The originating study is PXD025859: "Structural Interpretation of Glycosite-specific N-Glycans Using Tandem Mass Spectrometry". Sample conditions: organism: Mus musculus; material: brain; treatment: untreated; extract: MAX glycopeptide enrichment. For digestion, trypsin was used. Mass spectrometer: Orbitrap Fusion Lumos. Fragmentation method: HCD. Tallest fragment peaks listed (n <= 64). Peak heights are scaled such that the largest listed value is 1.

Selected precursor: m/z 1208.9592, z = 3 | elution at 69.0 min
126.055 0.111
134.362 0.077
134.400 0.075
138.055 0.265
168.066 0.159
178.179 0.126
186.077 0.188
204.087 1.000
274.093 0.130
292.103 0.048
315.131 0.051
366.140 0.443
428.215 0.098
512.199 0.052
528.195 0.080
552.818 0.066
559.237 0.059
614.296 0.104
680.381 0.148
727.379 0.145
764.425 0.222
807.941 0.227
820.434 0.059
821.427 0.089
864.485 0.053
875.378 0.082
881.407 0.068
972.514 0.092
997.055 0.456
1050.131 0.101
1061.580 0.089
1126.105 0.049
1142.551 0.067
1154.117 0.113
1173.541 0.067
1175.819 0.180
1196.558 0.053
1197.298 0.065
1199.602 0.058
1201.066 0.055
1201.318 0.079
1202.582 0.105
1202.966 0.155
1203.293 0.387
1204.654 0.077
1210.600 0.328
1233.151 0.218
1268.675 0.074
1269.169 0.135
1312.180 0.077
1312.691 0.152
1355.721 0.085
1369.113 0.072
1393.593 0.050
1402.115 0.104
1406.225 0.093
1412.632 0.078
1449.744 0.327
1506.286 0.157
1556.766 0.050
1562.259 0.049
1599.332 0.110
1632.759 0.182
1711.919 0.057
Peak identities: y11^2 at 552.818, y14^2 at 680.381, y16^2 at 764.425, y17^2 at 807.941, y18^2 at 864.485, y21^2 at 997.055, y22^2 at 1061.580, y25^2 at 1154.117, y27^2 at 1233.151, y28^2 at 1268.675, y29^2 at 1312.180, y31^2 at 1406.225, y32^2 at 1449.744, y33^2 at 1506.286, y34^2 at 1599.332, b3 at 315.131, b4 at 428.215, b5 at 614.296, b6 at 727.379, b17 at 1632.759, b11-H2O at 1142.551, y28^2+i at 1269.169, y29^2+i at 1312.691
Likeliest peptide: QDALWISTSSAGTGGAEPPALSPAPASPARPVSPAPGR - strong
Mods: none | Formula: C158H250N46O52 | Calculated monoisotopic mass: 3623.8332 Da | Error: +6.2 ppm | Share of listed intensity explained: 38% | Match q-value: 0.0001 | Precursor neutral mass: 3623.856 Da | Order not shown by the fragments: Q1-A3, T8-S9, G12-T13, G14-A16, P18-A20, P23-A24, P25-S27, P28-R38